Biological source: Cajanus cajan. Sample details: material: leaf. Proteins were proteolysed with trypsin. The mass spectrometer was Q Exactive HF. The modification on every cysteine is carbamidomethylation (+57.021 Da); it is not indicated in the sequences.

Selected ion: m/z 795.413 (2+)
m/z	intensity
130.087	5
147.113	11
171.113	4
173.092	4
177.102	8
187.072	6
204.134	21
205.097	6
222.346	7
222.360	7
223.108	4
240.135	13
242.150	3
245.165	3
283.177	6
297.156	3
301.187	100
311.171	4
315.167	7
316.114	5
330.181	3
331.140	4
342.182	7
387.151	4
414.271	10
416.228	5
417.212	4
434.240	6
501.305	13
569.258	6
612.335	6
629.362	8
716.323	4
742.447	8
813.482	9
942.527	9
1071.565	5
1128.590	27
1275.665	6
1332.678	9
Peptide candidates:
- GSLGFGEEALQSLPGK | 99%
Calculated mass: 1588.8097 Da; Share of listed intensity explained: 82%; Bond coverage: 13 of 15; Protein: acylaminoacyl-peptidase (KK1_040596, A0A151R6E1); Residues: 563-578; Neutral mass: 1588.811 Da
Fragment annotation: y1-NH3 at 130.087, y1 at 147.113, int LG at 171.113, int GF-CO at 177.102, int GE at 187.072, y2 at 204.134, int GF at 205.097, b3-H2O at 240.135, int LQ at 242.150, y3-H2O at 283.177, b4-H2O at 297.156, y3 at 301.187, b4 at 315.167, int GEE at 316.114, int GEEA at 387.151, y4 at 414.271, y5 at 501.305, y6-NH3 at 612.335, y6 at 629.362, y7 at 742.447, y8 at 813.482, y9 at 942.527, y10 at 1071.565, y11 at 1128.590, y12 at 1275.665, y13 at 1332.678